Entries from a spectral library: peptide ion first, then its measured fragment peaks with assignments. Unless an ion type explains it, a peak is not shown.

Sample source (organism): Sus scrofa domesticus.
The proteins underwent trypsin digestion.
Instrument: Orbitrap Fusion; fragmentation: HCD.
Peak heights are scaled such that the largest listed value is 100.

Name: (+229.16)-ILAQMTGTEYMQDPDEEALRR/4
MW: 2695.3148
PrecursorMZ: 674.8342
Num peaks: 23
101.071 8 immonium Q
104.053 14 immonium M
136.075 12 immonium Y
175.119 27 y1
213.087 9 internal-DP
230.170 34 whole tag
315.259 10 a1
343.254 28 b1
387.217 30 y6++
456.338 46 b2
493.257 100 y8++
527.376 55 b3
627.439 12 a4
655.434 78 b4
680.320 11 y11++
761.852 18 y12++
773.429 8 y6
786.475 18 b5
826.373 7 y13++
905.406 8 y15++
905.909 12 y15++ M+1
968.481 15 y8-NH3
985.507 20 y8
Match probability: 0.99

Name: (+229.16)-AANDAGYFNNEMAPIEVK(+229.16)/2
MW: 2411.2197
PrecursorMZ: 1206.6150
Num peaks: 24
136.076 7 immonium Y
183.149 12 internal-PI-CO
211.144 7 internal-PI
230.170 100 whole tag
273.212 17 a1
301.207 34 b1
340.186 11 internal-PIE
344.249 8 a2
358.136 8 internal-NNE
372.244 19 b2
376.275 95 y1
475.344 50 y2
486.286 16 b3
601.313 95 b4
604.386 33 y3
672.350 23 b5
729.371 34 b6
814.522 75 y5
864.438 21 a7
885.558 24 y6
892.434 33 b7
1016.595 6 y7
1017.599 7 y7 M+1
1039.501 18 b8
Match probability: 0.99